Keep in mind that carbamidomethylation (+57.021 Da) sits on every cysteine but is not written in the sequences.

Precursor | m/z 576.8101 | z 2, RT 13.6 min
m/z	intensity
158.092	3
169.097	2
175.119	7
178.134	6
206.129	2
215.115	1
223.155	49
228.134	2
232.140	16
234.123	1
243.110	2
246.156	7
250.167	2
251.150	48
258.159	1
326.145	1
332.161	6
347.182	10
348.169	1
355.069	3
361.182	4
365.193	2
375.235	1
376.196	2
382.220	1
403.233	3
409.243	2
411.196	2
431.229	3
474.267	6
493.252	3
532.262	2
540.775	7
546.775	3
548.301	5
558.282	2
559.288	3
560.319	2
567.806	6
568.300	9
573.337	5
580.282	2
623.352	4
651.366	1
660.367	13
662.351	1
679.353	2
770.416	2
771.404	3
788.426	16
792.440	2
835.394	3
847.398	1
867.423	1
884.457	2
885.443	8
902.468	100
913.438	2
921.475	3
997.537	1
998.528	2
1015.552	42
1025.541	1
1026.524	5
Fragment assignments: 175.119 (y1+ +R); 232.140 (y2+ +G); 361.182 (y3+ +E); 474.267 (y4+ +L); 573.337 (y5+ +V); 660.367 (y6+ +S); 788.426 (y7+ +Q); 902.468 (y8+ +N); 1015.552 (y9+ +L); 251.150 (b2+ +HL); 365.193 (b3+ +N); 493.252 (b4+ +Q); 580.282 (b5+ +S); 679.353 (b6+ +V); 792.440 (b7+ +L); 921.475 (b8+ +E); 158.092 (y1-NH3+); 215.115 (y2-NH3+); 770.416 (y7-H2O+); 771.404 (y7-NH3+); 884.457 (y8-H2O+); 885.443 (y8-NH3+); 997.537 (y9-H2O+); 998.528 (y9-NH3+); 347.182 (b3-H2O+); 348.169 (b3-NH3+); 223.155 (a2+); 567.806 (parent-H2O++); 568.300 (parent-NH3++); 228.134 (int. LN); 243.110 (int. NQ)
Sequences that fit:
  HLNQSVLEGR 0.99
Monoisotopic mass: 1151.6047 Da
Precursor error: +0.8 ppm
Cleavages seen: 9 of 9
Measured neutral mass: 1151.606 Da

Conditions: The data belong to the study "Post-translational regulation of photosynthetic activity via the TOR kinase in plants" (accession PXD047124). Biological source: Nicotiana benthamiana. Peptides were generated by digestion with trypsin. The fragmentation method was HCD, and the measurements were made on Q Exactive.